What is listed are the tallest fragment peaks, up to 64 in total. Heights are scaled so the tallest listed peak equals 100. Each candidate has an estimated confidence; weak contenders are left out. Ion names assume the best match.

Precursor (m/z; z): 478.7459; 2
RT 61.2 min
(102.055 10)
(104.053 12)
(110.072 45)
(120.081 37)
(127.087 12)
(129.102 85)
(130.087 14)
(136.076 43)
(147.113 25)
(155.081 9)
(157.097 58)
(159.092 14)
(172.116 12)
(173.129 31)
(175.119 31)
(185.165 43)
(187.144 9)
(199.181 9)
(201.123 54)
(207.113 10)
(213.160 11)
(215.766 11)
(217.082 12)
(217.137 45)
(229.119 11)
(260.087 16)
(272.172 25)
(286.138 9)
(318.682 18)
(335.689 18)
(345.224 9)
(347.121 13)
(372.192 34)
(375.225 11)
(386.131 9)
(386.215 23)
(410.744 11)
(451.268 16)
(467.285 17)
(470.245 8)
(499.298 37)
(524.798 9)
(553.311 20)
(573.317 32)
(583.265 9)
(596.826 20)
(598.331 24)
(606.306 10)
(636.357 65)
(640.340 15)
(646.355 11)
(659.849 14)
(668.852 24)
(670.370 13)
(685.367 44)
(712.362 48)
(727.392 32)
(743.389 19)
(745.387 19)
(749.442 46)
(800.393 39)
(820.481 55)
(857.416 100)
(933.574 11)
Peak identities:
- 175.119: y(1) +R
- 451.268: y(3) +YI
- 598.331: y(4) +F
- 685.367: y(5) +S
- 800.393: y(6) +D
- 857.416: y(7) +G
- 157.097: b(2) +VG
- 129.102: a(2)
- 260.087: GDS internal
- 120.081: immonium F
- 136.076: immonium Y
Top hit: VGDSFYIR 0.99
Formula: C44H65N11O13 | Monoisotopic mass: 955.4763 Da | Error: +1.0 ppm | Measured neutral mass: 955.477 Da
Probable second peptide in the scan: VGSSGDIALHLNPR (3+, m/z 479.26): y(2) 272.172, y(3) 386.215, y(4) 499.298, y(5) 636.357, y(6) 749.442, y(7) 820.481

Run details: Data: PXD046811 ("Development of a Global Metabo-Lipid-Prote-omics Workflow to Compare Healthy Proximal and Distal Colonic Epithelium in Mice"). The sample comes from Mus musculus. Sample details: genotype: wild type; health: healthy. Digestion protease: trypsin. The instrument in this experiment was Q Exactive HF-X; ions were fragmented by HCD.